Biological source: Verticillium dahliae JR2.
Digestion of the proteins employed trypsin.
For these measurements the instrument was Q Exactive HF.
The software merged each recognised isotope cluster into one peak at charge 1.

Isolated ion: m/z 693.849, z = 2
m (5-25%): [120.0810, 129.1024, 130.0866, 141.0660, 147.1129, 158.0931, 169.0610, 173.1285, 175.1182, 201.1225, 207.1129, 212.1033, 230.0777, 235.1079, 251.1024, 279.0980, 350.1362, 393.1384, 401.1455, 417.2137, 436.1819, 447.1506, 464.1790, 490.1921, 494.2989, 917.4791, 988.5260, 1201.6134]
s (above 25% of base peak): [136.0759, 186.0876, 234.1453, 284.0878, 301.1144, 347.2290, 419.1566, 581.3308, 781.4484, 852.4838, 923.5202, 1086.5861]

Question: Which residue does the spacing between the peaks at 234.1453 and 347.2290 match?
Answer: Gap of 113.0837 observed, consistent with residue mass 113.0841 for leucine or isoleucine (L/I).

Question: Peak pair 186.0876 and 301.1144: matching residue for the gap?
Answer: Gap 115.0268: aspartate (D), residue mass 115.0269.

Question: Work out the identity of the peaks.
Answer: 147.1129: y1 +K | 234.1453: y2 +S | 347.2290: y3 +L | 494.2989: y4 +F | 581.3308: y5 +S | 781.4484: y7 +SL | 852.4838: y8 +A | 923.5202: y9 +A | 1086.5861: y10 +Y | 1201.6134: y11 +D | 186.0876: b2 +AN | 301.1144: b3 +D | 464.1790: b4 +Y | 129.1024: y1-H2O | 130.0866: y1-NH3 | 169.0610: b2-NH3 | 284.0878: b3-NH3 | 447.1506: b4-NH3 | 158.0931: a2 | 436.1819: a4 | 173.1285: internal-SL-CO | 201.1225: internal-SL | 207.1129: internal-YA-CO | 230.0777: internal-ND | 235.1079: internal-YA | 251.1024: internal-DY-CO | 279.0980: internal-DY | 350.1362: internal-DYA | 393.1384: internal-NDY | 120.0810: immonium F | 136.0759: immonium Y

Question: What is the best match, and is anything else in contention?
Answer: ANDYAASLSFLSK
Conf.: secure, 99%

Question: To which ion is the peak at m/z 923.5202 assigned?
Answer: The identity of the m/z 923.5202 peak is y9: the last 9 residues (AASLSFLSK), charge 1+.

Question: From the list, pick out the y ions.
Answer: y1, y2, y3, y4, y5, y7, y8, y9, y10 and y11.